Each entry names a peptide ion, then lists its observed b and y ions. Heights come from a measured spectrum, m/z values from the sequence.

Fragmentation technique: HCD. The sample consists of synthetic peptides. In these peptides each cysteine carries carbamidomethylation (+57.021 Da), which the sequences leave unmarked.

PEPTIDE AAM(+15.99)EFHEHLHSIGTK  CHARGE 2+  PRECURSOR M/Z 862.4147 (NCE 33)
143.081 8 b2
147.113 20 y1
248.160 19 y2
290.117 15 b3
305.182 100 y3
418.266 45 y4
419.159 19 b4
505.298 74 y5
566.228 6 b5
579.804 14 y10^2+
610.269 19 b10^2+
653.339 26 y11^2+
703.287 20 b6
717.860 11 y12^2+
738.838 14 b13^2+
755.441 21 y7
789.362 7 b14^2+
791.378 16 y13^2+
826.896 6 y14^2+
832.329 20 b7
892.500 46 y8
969.388 16 b8
1021.543 33 y9
1082.472 23 b9
1158.601 47 y10
1219.531 19 b10
1305.670 17 y11
1419.647 8 b12
1434.712 8 y12

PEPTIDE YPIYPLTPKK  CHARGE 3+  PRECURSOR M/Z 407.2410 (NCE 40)
147.113 24 y1
186.634 7 y3^2+
237.158 1 y4^2+
261.123 41 b2
275.208 40 y2
342.226 10 y6^2+
372.261 100 y3
374.207 71 b3
473.308 33 y4
537.271 26 b4
586.392 7 y5
634.324 2 b5
683.445 22 y6
846.508 6 y7

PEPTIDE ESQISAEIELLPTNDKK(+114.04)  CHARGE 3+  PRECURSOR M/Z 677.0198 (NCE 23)
217.082 2 b2
261.156 2 y1
345.140 5 b3
389.251 2 y2
408.714 52 y6^2+
458.225 4 b4
465.256 9 y7^2+
504.278 1 y3
521.798 1 y8^2+
586.320 2 y9^2+
616.294 1 b6
618.321 3 y4
642.862 3 y10^2+
707.383 4 y11^2+
719.368 3 y5
742.901 8 y12^2+
745.336 4 b7
786.417 39 y13^2+
816.421 100 y6
842.959 13 y14^2+
858.420 4 b8
906.989 4 y15^2+
929.505 9 y7
987.463 15 b9
1042.589 3 y8
1100.547 12 b10
1171.632 2 y9
1213.631 2 b11

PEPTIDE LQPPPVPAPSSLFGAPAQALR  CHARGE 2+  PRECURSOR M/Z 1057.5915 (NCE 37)
175.119 12 y1
242.150 23 b2
288.203 2 y2
339.203 3 b3
359.240 3 y3
436.255 3 b4
487.299 2 y4
655.389 24 y6
657.862 15 y13^2+
693.380 2 y14^2+
726.426 6 y7
741.907 12 y15^2+
783.447 23 y8
791.441 3 y16^2+
839.967 2 y17^2+
888.494 79 y18^2+
930.516 20 y9
937.020 17 y19^2+
1043.600 6 y10
1130.632 6 y11
1217.664 5 y12
1314.716 37 y13
1385.754 8 y14
1482.806 100 y15
1581.875 6 y16
1678.927 22 y17
1775.980 8 y18
1873.033 2 y19

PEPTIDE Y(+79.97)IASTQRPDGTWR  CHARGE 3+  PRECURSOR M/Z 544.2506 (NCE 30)
175.119 3 y1
357.121 7 b2
428.158 1 b3
444.228 2 y7^2+
508.257 3 y8^2+
519.267 6 y4
558.781 8 y9^2+
602.297 30 y10^2+
637.815 100 y11^2+
694.357 4 y12^2+
731.347 3 y6

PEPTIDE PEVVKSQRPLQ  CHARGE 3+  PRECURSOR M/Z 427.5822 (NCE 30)
227.103 35 b2
257.161 20 y4^2+
320.687 2 b6^2+
326.171 26 b3
384.716 3 b7^2+
425.239 16 b4
428.754 33 y7^2+
478.288 20 y8^2+
513.314 100 y4
527.822 18 y9^2+
553.334 2 b5
592.343 30 y10^2+
640.366 1 b6
641.373 10 y5
728.405 41 y6
856.500 17 y7
955.568 5 y8

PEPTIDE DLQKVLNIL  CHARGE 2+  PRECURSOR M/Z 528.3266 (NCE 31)
132.102 50 y1
229.118 29 b2
245.186 29 y2
357.177 23 b3
485.272 15 b4
584.340 34 b5
697.424 43 b6
699.476 14 y6
811.467 100 b7
827.535 17 y7
924.551 21 b8

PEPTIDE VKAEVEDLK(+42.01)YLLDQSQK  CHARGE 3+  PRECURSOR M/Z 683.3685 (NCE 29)
147.113 9 y1
228.171 6 b2
275.171 6 y2
359.690 4 y6^2+
362.203 18 y3
416.232 4 y7^2+
428.250 11 b4
490.262 24 y4
497.764 4 y8^2+
527.319 9 b5
527.793 14 b9^2+
582.817 6 y9^2+
605.289 65 y5
609.324 9 b10^2+
656.361 6 b6
718.373 100 y6
771.388 17 b7
831.457 69 y7
884.472 29 b8
994.520 84 y8
1054.578 42 b9
1164.626 9 y9
1217.641 22 b10
1330.725 5 b11

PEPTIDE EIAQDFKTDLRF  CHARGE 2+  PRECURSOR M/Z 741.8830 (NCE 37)
166.086 7 y1
243.134 23 b2
314.171 4 b3
322.187 5 y2
390.224 3 y6^2+
435.271 100 y3
463.758 2 y7^2+
521.272 3 y8^2+
550.298 9 y4
620.820 7 y10^2+
651.346 30 y5
659.344 2 b11^2+
779.441 33 y6
926.509 42 y7
1041.536 37 y8
1048.495 2 b9
1169.595 13 y9
1240.632 28 y10

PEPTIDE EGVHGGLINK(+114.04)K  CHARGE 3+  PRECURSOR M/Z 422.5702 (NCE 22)
147.113 9 y1
187.071 3 b2
252.150 4 y3^2+
308.692 14 y4^2+
325.666 2 b7^2+
365.235 4 y5^2+
382.208 3 b8^2+
389.251 13 y2
423.199 19 b4
490.785 11 y8^2+
503.294 100 y3
537.242 5 b6
540.320 10 y9^2+
568.830 11 y10^2+
616.378 24 y4
650.326 48 b7
729.462 5 y5
763.410 7 b8

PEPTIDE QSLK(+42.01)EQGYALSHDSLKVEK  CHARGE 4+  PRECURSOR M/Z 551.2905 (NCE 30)
147.113 14 y1
216.098 2 b2
276.155 10 y2
314.669 10 b5^2+
329.182 9 b3
352.221 2 y6^2+
375.224 8 y3
378.698 5 b6^2+
385.884 3 y10^3+
407.209 5 b7^2+
409.563 7 y11^3+
463.917 2 y12^3+
478.264 18 y8^2+
482.924 2 y13^3+
499.287 13 b4
503.319 5 y4
521.780 41 y9^2+
578.322 52 y10^2+
613.841 100 y11^2+
625.327 10 y16^3+
628.330 12 b5
695.372 33 y12^2+
703.435 7 y6
723.883 72 y13^2+
787.912 6 y14^2+
813.410 9 b7
818.462 13 y7
852.434 8 y15^2+
955.521 6 y8
1042.553 12 y9

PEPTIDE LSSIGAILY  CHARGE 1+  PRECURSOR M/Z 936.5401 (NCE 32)
182.081 3 y1
201.123 17 b2
288.155 12 b3
295.165 30 y2
401.239 8 b4
408.249 3 y3
458.261 9 b5
529.298 100 b6
642.382 41 b7
755.466 5 b8

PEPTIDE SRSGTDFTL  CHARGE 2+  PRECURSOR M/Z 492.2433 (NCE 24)
132.102 50 y1
233.150 57 y2
244.140 3 b2
302.638 1 b6^2+
376.172 14 b7^2+
380.218 2 y3
426.696 56 b8^2+
489.242 5 b5
604.269 35 b6
740.346 1 y7
751.337 100 b7
852.385 74 b8